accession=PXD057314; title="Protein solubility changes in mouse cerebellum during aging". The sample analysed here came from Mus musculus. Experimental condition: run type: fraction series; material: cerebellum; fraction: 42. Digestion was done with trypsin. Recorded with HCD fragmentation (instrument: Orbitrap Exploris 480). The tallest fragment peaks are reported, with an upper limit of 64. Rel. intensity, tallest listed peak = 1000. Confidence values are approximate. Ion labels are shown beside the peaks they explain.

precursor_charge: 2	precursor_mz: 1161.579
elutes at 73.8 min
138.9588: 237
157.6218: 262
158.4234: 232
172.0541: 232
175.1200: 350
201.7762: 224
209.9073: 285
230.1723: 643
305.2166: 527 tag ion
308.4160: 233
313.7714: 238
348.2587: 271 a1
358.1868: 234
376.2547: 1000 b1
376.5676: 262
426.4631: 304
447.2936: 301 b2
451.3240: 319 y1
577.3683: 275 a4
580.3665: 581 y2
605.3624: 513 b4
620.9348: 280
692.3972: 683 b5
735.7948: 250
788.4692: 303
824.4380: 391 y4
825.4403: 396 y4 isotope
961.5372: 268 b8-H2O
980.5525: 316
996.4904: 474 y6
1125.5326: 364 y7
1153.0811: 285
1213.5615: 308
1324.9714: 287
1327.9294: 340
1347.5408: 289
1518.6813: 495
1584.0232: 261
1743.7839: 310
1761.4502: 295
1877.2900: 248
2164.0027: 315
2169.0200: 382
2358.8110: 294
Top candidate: (tmtpro)-AASASISSMSEGDEDEK(tmtpro) (very strong, 99%)
Mods: a TMTpro tag on the N-terminus and a TMTpro tag on K17 | Chemical formula: C82[13C]14H158N20[15N]4O39S | Theoretical neutral mass: 2321.1190 Da | Matched intensity: 41% | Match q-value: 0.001 | Taxon: Mus musculus